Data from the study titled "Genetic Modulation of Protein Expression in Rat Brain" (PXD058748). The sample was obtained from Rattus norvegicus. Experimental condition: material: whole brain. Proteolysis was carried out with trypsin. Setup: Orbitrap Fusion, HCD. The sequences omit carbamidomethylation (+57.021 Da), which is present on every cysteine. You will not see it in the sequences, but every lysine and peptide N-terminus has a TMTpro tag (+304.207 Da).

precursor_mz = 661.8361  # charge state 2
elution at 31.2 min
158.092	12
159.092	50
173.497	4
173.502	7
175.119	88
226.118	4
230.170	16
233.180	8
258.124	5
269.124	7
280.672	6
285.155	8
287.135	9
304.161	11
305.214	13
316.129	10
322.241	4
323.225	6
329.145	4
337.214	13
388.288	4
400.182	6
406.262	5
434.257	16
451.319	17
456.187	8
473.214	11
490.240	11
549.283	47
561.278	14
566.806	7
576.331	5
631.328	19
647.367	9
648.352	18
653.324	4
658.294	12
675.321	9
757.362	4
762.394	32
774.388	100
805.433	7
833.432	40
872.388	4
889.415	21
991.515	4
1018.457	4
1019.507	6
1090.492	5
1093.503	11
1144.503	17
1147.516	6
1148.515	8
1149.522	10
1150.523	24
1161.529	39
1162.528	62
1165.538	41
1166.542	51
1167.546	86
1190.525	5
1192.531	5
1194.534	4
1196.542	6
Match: EDVNAWER (secure, 99%)
Elemental formula: C51[13C]7H88N14[15N]2O19
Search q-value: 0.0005
Source protein: Alpha-aminoadipic semialdehyde synthase, mitochondrial (Aass, A2VCW9)
Location: 31-38
Residues whose order the peaks leave open: none
Fragment annotation: 175.119 y1, 304.161 y2, 490.240 y3, 561.278 y4, 675.321 y5, 774.388 y6, 889.415 y7, 434.257 b1, 549.283 b2, 648.352 b3, 762.394 b4, 833.432 b5, 1019.507 b6, 158.092 y1-NH3, 287.135 y2-NH3, 473.214 y3-NH3, 658.294 y5-NH3, 757.362 y6-NH3, 872.388 y7-NH3, 406.262 a1, 805.433 a5, 991.515 a6, 653.324 precursor-NH3++, 258.124 int. AW, 285.155 int. VNA, 316.129 int. WE, 329.145 int. DVN, 400.182 int. DVNA, 159.092 imm(W), 305.214 tag ion